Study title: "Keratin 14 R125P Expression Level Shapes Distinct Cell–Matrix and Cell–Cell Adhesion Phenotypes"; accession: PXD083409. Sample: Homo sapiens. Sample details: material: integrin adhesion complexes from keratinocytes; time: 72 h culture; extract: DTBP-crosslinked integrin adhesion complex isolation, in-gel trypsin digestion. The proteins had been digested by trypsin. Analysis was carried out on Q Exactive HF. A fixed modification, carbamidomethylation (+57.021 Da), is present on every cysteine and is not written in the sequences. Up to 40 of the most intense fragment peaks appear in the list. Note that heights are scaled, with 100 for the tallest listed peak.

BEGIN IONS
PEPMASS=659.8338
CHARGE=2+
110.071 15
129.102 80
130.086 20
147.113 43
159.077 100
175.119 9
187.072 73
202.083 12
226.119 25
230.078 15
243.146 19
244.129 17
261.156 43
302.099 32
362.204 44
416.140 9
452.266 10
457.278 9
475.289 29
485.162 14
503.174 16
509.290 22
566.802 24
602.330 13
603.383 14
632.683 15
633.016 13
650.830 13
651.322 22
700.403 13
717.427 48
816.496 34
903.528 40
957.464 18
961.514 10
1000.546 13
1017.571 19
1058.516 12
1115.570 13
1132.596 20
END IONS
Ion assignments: {"y1": 147.113, "y2": 261.156, "y3": 362.204, "y4": 475.289, "y5": 603.383, "y6": 717.427, "y7": 816.496, "y8": 903.528, "y8²⁺": 452.266, "y9": 1017.571, "y9²⁺": 509.290, "y10": 1132.596, "y10²⁺": 566.802, "b2": 187.072, "b3": 302.099, "b4": 416.140, "b5": 503.174, "b9": 957.464, "b10": 1058.516, "y1-H2O": 129.102, "y1-NH3": 130.086, "y2-H2O": 243.146, "y2-NH3": 244.129, "y4-H2O": 457.278, "y6-NH3": 700.403, "y9-NH3": 1000.546, "y10-NH3": 1115.570, "b5-H2O": 485.162, "a2": 159.077, "prec-H2O²⁺": 650.830, "prec-NH3²⁺": 651.322, "int(NS)": 202.083, "int(DN)": 230.078}
Matches:
1. DADNSVNKLTNK [99%]
Theoretical neutral mass: 1317.6525 Da
Error: +0.4 ppm
Matched intensity: 90%
Backbone bonds with an ion: 10 of 11
Organism: Homo sapiens
Peptide ends: one end was not made by the enzyme
Residues whose order the peaks leave open: D1-A2